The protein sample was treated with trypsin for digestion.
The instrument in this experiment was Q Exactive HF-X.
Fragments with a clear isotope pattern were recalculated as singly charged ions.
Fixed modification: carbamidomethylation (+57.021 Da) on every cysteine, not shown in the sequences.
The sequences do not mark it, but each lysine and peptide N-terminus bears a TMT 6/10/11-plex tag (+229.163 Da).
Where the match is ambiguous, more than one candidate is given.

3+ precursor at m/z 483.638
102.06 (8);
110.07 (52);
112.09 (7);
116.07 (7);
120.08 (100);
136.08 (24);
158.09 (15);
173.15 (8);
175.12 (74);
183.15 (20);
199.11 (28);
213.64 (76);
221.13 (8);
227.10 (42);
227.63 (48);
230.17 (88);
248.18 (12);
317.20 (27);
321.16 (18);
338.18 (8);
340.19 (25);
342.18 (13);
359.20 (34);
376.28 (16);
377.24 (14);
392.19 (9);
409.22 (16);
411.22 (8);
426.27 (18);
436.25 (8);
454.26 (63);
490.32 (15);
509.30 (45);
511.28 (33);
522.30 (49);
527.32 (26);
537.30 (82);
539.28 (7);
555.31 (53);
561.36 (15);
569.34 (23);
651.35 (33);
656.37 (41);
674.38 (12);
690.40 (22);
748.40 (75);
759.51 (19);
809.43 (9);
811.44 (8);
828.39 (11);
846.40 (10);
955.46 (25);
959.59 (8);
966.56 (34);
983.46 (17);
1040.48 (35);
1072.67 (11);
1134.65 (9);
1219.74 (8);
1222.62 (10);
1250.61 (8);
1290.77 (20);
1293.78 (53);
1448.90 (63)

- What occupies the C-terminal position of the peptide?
  That is arginine (R).

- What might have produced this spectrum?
  FIAEVQKR
Estimated confidence: confident, 98%
Not ruled out: none found

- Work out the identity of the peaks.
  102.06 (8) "imm. E";
110.07 (52) "n/a";
112.09 (7) "imm. R-NH3";
116.07 (7) "n/a";
120.08 (100) "imm. F";
136.08 (24) "n/a";
158.09 (15) "y1-NH3";
173.15 (8) "n/a";
175.12 (74) "y1";
183.15 (20) "n/a";
199.11 (28) "n/a";
213.64 (76) "n/a";
221.13 (8) "n/a";
227.10 (42) "n/a";
227.63 (48) "n/a";
230.17 (88) "cleaved tag";
248.18 (12) "n/a";
317.20 (27) "n/a";
321.16 (18) "n/a";
338.18 (8) "n/a";
340.19 (25) "n/a";
342.18 (13) "n/a";
359.20 (34) "n/a";
376.28 (16) "n/a";
377.24 (14) "b1";
392.19 (9) "n/a";
409.22 (16) "n/a";
411.22 (8) "n/a";
426.27 (18) "n/a";
436.25 (8) "n/a";
454.26 (63) "n/a";
490.32 (15) "b2";
509.30 (45) "n/a";
511.28 (33) "n/a";
522.30 (49) "n/a";
527.32 (26) "n/a";
537.30 (82) "n/a";
539.28 (7) "n/a";
555.31 (53) "n/a";
561.36 (15) "b3";
569.34 (23) "n/a";
651.35 (33) "n/a";
656.37 (41) "n/a";
674.38 (12) "n/a";
690.40 (22) "b4";
748.40 (75) "n/a";
759.51 (19) "y4";
809.43 (9) "n/a";
811.44 (8) "n/a";
828.39 (11) "n/a";
846.40 (10) "n/a";
955.46 (25) "n/a";
959.59 (8) "y6";
966.56 (34) "n/a";
983.46 (17) "n/a";
1040.48 (35) "n/a";
1072.67 (11) "y7";
1134.65 (9) "n/a";
1219.74 (8) "n/a";
1222.62 (10) "n/a";
1250.61 (8) "n/a";
1290.77 (20) "n/a";
1293.78 (53) "n/a";
1448.90 (63) "prec"